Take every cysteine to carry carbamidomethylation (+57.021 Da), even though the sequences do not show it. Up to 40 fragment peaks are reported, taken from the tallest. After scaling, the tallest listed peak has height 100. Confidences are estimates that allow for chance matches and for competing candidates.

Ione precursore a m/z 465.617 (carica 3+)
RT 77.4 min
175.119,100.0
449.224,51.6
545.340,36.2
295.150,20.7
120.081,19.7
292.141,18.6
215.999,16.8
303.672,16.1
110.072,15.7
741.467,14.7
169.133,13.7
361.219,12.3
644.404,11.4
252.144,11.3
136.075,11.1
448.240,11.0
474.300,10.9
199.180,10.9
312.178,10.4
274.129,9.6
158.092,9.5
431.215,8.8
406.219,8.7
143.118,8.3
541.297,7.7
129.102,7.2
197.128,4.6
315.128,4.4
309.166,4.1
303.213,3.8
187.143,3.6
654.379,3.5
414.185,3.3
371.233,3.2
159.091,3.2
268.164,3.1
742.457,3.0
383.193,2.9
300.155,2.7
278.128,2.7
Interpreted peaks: 158.092 [y1-17]; 169.133 [internal-PV-28]; 175.119 [y1]; 197.128 [internal-PV]; 199.180 [a2]; 268.164 [internal-GIP]; 300.155 [internal-EGI]; 315.128 [internal-QEG]; 361.219 [y3]; 371.233 [y7(2+)]; 474.300 [y4]; 541.297 [b5]; 545.340 [y5]; 644.404 [y6]; 654.379 [b6]; 741.467 [y7]
Proposed peptides:
#1 LIQEGIPVALVSR (firm, 99%)
Mods: none; Chemical formula: C63H111N17O18; Matched intensity: 48%; Cleavages seen: 7 of 12; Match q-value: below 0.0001; From protein: asparaginase (IGS65_009295, A0AAX1K279); Measured neutral mass: 1393.829 Da

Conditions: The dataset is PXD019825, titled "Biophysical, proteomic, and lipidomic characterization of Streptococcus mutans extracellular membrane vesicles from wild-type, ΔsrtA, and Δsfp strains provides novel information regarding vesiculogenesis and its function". The sample was prepared from Streptococcus mutans serotype C. Conditions of this sample: material: cytoplasmic membrane; medium: Terleckyj defined medium; genotype: wild type. Proteolytic enzyme: trypsin. Note that the instrument was Q Exactive HF.